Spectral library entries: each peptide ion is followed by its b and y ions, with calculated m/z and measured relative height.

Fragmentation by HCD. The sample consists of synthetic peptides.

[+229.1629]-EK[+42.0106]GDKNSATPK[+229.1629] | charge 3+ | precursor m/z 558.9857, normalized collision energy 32
237.168:70 y_2^2
359.213:40 b_1
376.276:270 y_1
415.234:20 b_5^2
472.256:170 b_6^2
473.328:999 y_2
515.772:130 b_7^2
529.318:80 b_2
551.291:80 b_8^2
574.376:250 y_3
586.340:60 b_3
601.814:70 b_9^2
645.413:150 y_4
701.367:290 b_4
732.445:160 y_5
829.462:130 b_5
846.488:60 y_6
943.505:30 b_6

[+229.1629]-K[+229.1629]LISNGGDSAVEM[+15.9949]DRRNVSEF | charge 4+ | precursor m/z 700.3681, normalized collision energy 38
166.086:260 y_1
294.218:320 b_1^2
295.129:70 y_2
350.760:539 b_2^2
407.302:539 b_3^2
450.818:190 b_4^2
454.241:999 y_7^2
507.839:170 b_5^2
511.754:80 y_8^2
536.350:90 b_6^2
564.861:60 b_7^2
585.272:90 y_9^2
587.428:130 b_1
622.374:669 b_8^2
665.890:440 b_9^2
701.409:659 b_10^2
750.943:190 b_11^2
778.362:70 y_13^2
815.464:140 b_12^2
907.474:70 y_7
946.495:40 b_14^2
993.435:40 y_18^2

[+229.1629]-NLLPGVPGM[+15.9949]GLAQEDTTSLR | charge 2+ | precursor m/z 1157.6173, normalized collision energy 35
175.119:90 y_1
288.203:20 y_2
344.213:440 b_1
375.235:30 y_3
457.297:979 b_2
476.283:50 y_4
570.381:999 b_3
577.330:340 y_5
667.434:20 b_4
692.357:70 y_6
724.456:230 b_5
746.359:40 y_14^2
821.400:30 y_7
823.524:270 b_6
872.930:10 y_17^2
949.458:30 y_8
977.598:10 b_8
1020.496:70 y_9
1133.580:20 y_10
1190.601:90 y_11
1394.658:10 y_13
1491.711:90 y_14
1647.801:10 y_16
1744.853:90 y_17
1857.938:10 y_18

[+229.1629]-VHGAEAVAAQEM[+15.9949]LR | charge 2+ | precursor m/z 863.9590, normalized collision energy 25
175.119:230 y_1
288.203:50 y_2
329.239:999 b_1
435.238:110 y_3
466.298:519 b_2
523.319:140 b_3
564.281:50 y_4
594.356:120 b_4
646.843:60 b_11^2
692.340:40 y_5
699.843:559 y_13^2
723.399:260 b_5
763.377:90 y_6
794.436:140 b_6
834.414:250 y_7
893.504:160 b_7
933.482:80 y_8
964.541:120 b_8
1004.519:150 y_9
1035.578:50 b_9
1133.562:90 y_10
1261.620:230 y_12
1398.679:230 y_13

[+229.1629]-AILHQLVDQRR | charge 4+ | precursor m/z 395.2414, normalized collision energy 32
175.119:170 y_1
192.107:50 y_4^3
230.143:999 y_3^2
287.656:20 y_4^2
301.207:170 b_1
332.721:120 b_4^2
337.191:30 y_5^2
351.197:60 y_8^3
393.733:150 y_6^2
396.750:320 b_5^2
414.291:420 b_2
453.292:80 b_6^2
457.762:240 y_7^2
459.279:40 y_3
502.826:10 b_7^2
526.291:120 y_8^2
527.375:480 b_3
560.340:70 b_8^2
582.833:20 y_9^2
639.375:10 y_10^2
664.434:130 b_4

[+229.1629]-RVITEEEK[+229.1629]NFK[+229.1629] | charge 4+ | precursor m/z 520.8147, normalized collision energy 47
193.639:410 b_1^2
243.174:70 b_2^2
299.716:50 b_3^2
350.239:40 b_4^2
376.276:999 y_1
386.271:230 b_1
414.761:190 b_5^2
479.282:180 b_6^2
485.340:80 b_2
497.826:100 y_4^2
519.972:50 b_9^3
523.344:450 y_2
543.803:120 b_7^2
562.347:70 y_5^2
598.424:40 b_3
626.869:110 y_6^2
637.387:390 y_3
691.390:70 y_7^2
722.432:30 b_8^2
741.914:60 y_8^2
779.454:60 b_9^2
828.514:70 b_5
957.557:140 b_6
1086.599:100 b_7

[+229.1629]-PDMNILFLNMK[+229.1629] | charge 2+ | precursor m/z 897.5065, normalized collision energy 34
376.276:470 y_1
442.250:999 b_2
507.316:290 y_2
573.290:180 b_3
621.359:410 y_3
687.333:390 b_4
734.443:300 y_4
800.417:410 b_5
881.512:430 y_5
913.501:430 b_6
994.596:300 y_6
1060.570:250 b_7
1107.680:80 y_7
1173.654:150 b_8
1221.723:70 y_8
1287.697:90 b_9
1352.763:170 y_9
1418.737:40 b_10
1467.790:20 y_10